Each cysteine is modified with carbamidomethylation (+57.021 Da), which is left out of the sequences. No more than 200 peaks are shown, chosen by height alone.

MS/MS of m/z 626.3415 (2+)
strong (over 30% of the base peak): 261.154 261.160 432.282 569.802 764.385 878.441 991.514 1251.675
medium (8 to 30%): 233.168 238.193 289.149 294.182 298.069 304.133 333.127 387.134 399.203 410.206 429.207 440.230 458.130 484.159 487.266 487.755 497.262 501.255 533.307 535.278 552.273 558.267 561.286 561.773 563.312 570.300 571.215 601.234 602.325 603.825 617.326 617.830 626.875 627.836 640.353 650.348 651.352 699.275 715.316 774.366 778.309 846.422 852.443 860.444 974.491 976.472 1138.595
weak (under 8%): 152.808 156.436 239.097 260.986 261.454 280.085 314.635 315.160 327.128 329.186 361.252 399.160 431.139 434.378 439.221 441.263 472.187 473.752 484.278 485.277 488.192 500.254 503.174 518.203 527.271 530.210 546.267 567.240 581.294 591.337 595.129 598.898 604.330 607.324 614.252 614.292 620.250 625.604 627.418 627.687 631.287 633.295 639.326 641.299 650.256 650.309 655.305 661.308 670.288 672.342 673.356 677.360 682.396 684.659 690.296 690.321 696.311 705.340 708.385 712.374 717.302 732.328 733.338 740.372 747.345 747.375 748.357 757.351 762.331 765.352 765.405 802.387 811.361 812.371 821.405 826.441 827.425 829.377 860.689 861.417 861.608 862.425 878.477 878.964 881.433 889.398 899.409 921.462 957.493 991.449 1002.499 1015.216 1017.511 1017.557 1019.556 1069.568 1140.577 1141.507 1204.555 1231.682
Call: IFINNSMATLK
Certainty: 99%
Modifications: none; Elemental formula: C56H94N14O16S; Calculated mass: 1250.6693 Da; Error: -0.7 ppm; Share of listed intensity explained: 45%; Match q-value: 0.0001
Peak annotations:
361.252	y3
432.282	y4
563.312	y5
650.348	y6
764.385	y7
878.441	y8
991.514	y9
1138.595	y10
569.802	y10++
261.160	b2
602.325	b5
747.375	y7-NH3
860.444	y8-H2O
861.417	y8-NH3
487.266	y9-H2O++
487.755	y9-NH3++
561.286	y10-NH3++
672.342	b6-NH3
802.387	b7-H2O
974.491	b9-H2O
233.168	a2
617.326	prec-H2O++
1251.675	prec
304.133	internal MAT
429.207	internal INNS
570.300	y10++ 13C
617.830	prec-H2O++ 13C
862.425	y8-NH3 13C

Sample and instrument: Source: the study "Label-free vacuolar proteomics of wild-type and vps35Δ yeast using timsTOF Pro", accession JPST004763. Derived from Saccharomyces cerevisiae. Sample details: strain: BY4741; material: isolated vacuoles; genotype: vps35 deletion; time: stationary phase. Proteins were digested with trypsin. MS instrument: timsTOF Pro.